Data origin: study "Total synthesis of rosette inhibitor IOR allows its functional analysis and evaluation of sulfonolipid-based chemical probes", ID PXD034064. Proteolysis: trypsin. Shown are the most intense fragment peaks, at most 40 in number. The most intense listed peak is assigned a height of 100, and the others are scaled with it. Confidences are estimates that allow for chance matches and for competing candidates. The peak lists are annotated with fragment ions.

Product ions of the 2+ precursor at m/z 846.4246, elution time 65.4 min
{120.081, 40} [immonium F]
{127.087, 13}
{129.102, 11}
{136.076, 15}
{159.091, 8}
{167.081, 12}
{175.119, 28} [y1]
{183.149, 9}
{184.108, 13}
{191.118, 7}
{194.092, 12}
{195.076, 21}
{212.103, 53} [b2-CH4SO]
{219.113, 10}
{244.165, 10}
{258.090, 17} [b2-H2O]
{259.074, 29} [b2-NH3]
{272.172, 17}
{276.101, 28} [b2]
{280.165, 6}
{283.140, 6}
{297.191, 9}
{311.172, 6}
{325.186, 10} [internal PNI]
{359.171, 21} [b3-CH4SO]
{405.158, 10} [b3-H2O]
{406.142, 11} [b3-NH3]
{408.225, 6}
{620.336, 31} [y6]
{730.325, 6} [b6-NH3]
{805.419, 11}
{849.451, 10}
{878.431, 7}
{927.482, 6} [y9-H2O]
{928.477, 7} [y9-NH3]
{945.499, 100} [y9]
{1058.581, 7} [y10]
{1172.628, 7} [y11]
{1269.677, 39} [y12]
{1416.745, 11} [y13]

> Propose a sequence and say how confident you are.
QM(ox)FPNIPLDSSTAVR
ID confidence: 0.99

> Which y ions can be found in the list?
y1, y6, y9, y10, y11, y12 and y13.